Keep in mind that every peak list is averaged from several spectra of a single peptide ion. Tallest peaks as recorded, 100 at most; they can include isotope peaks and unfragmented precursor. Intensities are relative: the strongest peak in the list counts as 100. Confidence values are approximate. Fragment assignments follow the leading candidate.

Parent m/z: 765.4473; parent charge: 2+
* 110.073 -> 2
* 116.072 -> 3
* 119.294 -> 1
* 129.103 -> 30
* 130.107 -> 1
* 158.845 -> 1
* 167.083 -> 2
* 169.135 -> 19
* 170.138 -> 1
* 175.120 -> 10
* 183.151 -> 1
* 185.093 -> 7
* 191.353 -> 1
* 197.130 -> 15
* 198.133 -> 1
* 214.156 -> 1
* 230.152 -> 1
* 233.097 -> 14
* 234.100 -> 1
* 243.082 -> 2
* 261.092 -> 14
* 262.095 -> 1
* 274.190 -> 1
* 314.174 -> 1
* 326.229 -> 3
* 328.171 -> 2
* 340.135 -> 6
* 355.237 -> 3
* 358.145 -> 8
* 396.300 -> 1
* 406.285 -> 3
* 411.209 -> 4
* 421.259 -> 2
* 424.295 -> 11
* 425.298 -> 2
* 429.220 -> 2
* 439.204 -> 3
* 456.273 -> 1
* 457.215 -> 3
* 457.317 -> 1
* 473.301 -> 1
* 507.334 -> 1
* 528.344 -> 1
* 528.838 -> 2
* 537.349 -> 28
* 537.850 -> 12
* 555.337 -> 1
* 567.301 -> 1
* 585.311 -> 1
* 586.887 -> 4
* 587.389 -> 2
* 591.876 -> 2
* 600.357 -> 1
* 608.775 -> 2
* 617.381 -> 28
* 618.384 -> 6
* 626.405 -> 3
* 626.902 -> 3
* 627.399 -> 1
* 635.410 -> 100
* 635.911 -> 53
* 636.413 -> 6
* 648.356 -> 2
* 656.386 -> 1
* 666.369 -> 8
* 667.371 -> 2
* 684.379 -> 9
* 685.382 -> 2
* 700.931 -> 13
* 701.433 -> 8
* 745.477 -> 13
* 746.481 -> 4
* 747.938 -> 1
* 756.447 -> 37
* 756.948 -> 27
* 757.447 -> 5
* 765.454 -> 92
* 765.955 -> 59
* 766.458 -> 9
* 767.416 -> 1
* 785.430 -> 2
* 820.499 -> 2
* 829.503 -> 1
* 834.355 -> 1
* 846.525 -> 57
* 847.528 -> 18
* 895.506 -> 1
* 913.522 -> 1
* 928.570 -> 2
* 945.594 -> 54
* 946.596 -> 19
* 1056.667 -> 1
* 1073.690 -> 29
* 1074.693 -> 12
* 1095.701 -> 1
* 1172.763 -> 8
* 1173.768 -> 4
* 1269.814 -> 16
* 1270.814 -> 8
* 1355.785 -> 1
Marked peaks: 175.120 y1 +R; 274.190 y2 +V; 421.259 y3 +F; 617.381 y5 +PV; 745.477 y6 +K; 846.525 y7 +T; 945.594 y8 +V; 473.301 y8++; 1073.690 y9 +K; 537.349 y9++; 1172.763 y10 +V; 586.887 y10++; 1269.814 y11 +P; 635.410 y11++; 700.931 y12++ +M; 261.092 b2 +EM; 358.145 b3 +P; 457.215 b4 +V; 585.311 b5 +K; 684.379 b6 +V; 785.430 b7 +T; 913.522 b8 +K; 1355.785 b12; 600.357 y5-NH3; 829.503 y7-NH3; 928.570 y8-NH3; 1056.667 y9-NH3; 528.344 y9-H2O++; 528.838 y9-NH3++; 626.405 y11-H2O++; 626.902 y11-NH3++; 243.082 b2-H2O; 340.135 b3-H2O; 439.204 b4-H2O; 567.301 b5-H2O; 666.369 b6-H2O; 767.416 b7-H2O; 895.506 b8-H2O; 233.097 a2; 429.220 a4; 656.386 a6; 756.447 precursor-H2O++; 765.454 precursor++; 169.135 internal PV-CO; 197.130 internal PV; 230.152 internal TK; 328.171 internal MPV; 424.295 internal PVKV; 456.273 internal MPVK; 457.317 internal KVTK; 170.138 internal PV-CO isotope; 198.133 internal PV isotope; 234.100 a2 isotope; 262.095 b2 isotope; 425.298 internal PVKV isotope; 537.850 y9++ isotope; 587.389 y10++ isotope; 618.384 y5 isotope; 627.399 y11-NH3++ isotope; 635.911 y11++ isotope; 636.413 y11++ 2nd isotope; 667.371 b6-H2O isotope; 685.382 b6 isotope; 701.433 y12++ isotope; 746.481 y6 isotope; 756.948 precursor-H2O++ isotope; 757.447 precursor-H2O++ 2nd isotope; 765.955 precursor++ isotope; 766.458 precursor++ 2nd isotope; 847.528 y7 isotope; 946.596 y8 isotope; 1074.693 y9 isotope; 1173.768 y10 isotope; 1270.814 y11 isotope
Possible sequences:
* EMPVKVTKPVFVR (prob. 99%)
Mods: none; Molecular formula: C71H120N18O17S; Explained intensity: 92%; Backbone bonds with an ion: 11 of 12; Stretches of unproven order: P9-V10

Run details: Sample species: Escherichia coli. For these spectra the fragmentation method was HCD.